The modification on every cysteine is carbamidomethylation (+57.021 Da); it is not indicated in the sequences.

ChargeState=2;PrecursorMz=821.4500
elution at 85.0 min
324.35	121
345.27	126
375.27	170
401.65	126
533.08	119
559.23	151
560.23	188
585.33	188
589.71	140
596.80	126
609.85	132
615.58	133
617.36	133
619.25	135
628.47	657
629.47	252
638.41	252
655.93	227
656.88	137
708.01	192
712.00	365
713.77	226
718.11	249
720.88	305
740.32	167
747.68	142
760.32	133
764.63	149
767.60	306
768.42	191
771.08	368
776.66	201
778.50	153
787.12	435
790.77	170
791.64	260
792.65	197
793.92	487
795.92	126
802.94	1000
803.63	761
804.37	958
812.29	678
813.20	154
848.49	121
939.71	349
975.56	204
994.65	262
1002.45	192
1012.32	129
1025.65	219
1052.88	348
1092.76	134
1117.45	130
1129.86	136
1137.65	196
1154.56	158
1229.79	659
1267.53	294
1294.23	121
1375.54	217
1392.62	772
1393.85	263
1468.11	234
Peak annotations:
y8: 939.71
y9: 1052.88
y13(2+): 764.63
b3: 375.27
b11: 1229.79
b12: 1392.62
prec-H2O(2+): 812.29
ID: NFISQIVAENLYPK[+6.0201]
Probability correct: 60%
Not ruled out: another sequence or form (40%)
Measured neutral mass: 1640.885 Da

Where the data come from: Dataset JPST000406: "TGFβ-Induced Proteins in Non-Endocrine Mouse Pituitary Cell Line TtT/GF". Sample organism: Mus musculus. Proteolysis was carried out with trypsin. The mass spectrometer was LTQ Orbitrap. Fragment m/z values are accurate only to about 0.5.